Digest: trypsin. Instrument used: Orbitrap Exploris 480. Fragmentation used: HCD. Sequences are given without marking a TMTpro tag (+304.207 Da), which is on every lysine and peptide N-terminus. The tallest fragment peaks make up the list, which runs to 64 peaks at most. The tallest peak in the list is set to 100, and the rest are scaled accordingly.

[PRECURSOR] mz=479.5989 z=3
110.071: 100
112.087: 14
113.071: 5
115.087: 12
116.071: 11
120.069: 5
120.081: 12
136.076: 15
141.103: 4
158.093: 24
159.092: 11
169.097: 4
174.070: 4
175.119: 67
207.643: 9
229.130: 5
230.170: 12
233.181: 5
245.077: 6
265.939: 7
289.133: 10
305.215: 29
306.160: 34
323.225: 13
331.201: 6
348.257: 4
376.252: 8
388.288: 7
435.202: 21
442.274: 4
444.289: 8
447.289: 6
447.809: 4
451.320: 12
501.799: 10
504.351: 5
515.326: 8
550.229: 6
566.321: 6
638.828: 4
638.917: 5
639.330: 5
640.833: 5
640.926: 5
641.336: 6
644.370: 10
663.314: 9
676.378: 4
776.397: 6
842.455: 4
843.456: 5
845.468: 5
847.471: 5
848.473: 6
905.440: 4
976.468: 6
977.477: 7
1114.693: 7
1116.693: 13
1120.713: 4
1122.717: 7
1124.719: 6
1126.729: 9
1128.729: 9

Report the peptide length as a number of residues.
Peptide length = 9 residues.

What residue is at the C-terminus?
R, arginine.

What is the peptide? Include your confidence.
  RAEILDEMR (prob. 0.99)

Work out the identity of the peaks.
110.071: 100 none
112.087: 14 imm. R-NH3
113.071: 5 none
115.087: 12 none
116.071: 11 none
120.069: 5 none
120.081: 12 none
136.076: 15 none
141.103: 4 none
158.093: 24 y1-NH3
159.092: 11 none
169.097: 4 none
174.070: 4 none
175.119: 67 y1
207.643: 9 none
229.130: 5 none
230.170: 12 none
233.181: 5 none
245.077: 6 none
265.939: 7 none
289.133: 10 y2-NH3
305.215: 29 whole tag
306.160: 34 y2
323.225: 13 none
331.201: 6 b3++
348.257: 4 none
376.252: 8 none
388.288: 7 none
435.202: 21 y3
442.274: 4 none
444.289: 8 b5++
447.289: 6 none
447.809: 4 none
451.320: 12 none
501.799: 10 b6++
504.351: 5 none
515.326: 8 b2-NH3
550.229: 6 y4
566.321: 6 b7++
638.828: 4 none
638.917: 5 none
639.330: 5 none
640.833: 5 none
640.926: 5 none
641.336: 6 none
644.370: 10 b3-NH3
663.314: 9 y5
676.378: 4 none
776.397: 6 y6
842.455: 4 none
843.456: 5 none
845.468: 5 none
847.471: 5 none
848.473: 6 none
905.440: 4 y7
976.468: 6 y8
977.477: 7 y8 M+1
1114.693: 7 none
1116.693: 13 none
1120.713: 4 none
1122.717: 7 none
1124.719: 6 none
1126.729: 9 none
1128.729: 9 none

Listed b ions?
b3, b5, b6 and b7.

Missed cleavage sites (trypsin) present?
Number missed: 1, directly after R1.